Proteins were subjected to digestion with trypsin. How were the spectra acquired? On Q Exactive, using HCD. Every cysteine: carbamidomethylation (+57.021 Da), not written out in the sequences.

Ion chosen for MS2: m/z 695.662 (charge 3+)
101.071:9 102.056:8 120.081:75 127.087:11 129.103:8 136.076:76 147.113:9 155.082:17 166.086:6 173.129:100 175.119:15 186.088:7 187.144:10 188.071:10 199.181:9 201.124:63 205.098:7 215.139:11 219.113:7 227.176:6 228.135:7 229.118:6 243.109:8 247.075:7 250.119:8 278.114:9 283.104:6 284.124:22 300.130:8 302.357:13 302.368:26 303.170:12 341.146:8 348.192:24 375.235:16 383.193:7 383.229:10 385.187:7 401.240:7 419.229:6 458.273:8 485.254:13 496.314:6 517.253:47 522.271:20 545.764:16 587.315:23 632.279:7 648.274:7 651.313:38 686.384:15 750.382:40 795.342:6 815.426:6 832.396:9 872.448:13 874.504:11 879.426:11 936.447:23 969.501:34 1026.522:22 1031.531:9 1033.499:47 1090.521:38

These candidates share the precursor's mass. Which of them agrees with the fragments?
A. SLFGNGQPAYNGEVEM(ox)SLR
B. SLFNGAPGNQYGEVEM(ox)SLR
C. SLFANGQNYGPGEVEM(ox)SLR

Option C.

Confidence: high
Assignments: 101.071 imm(Q); 102.056 imm(E); 120.081 imm(F); 127.087 int(GP-CO); 136.076 imm(Y); 155.082 int(GP); 173.129 a2; 175.119 y1; 186.088 int(AN); 201.124 b2; 219.113 int(FA); 229.118 int(EV); 243.109 int(QN); 250.119 int(NY-CO); 278.114 int(NY); 284.124 int(PGE); 300.130 int(NGQ); 341.146 int(GPGE); 348.192 b3; 375.235 y3; 383.193 int(PGEV); 419.229 b4; 458.273 y4-CH4SO; 485.254 y9-CH4SO^2; 517.253 y9^2; 522.271 y4; 545.764 y10^2; 587.315 y5-CH4SO; 651.313 y5; 686.384 y6-CH4SO; 750.382 y6; 815.426 y7-CH4SO; 832.396 b8; 872.448 y8-CH4SO; 879.426 y7; 936.447 y8; 969.501 y9-CH4SO; 1026.522 y10-CH4SO; 1033.499 y9; 1090.521 y10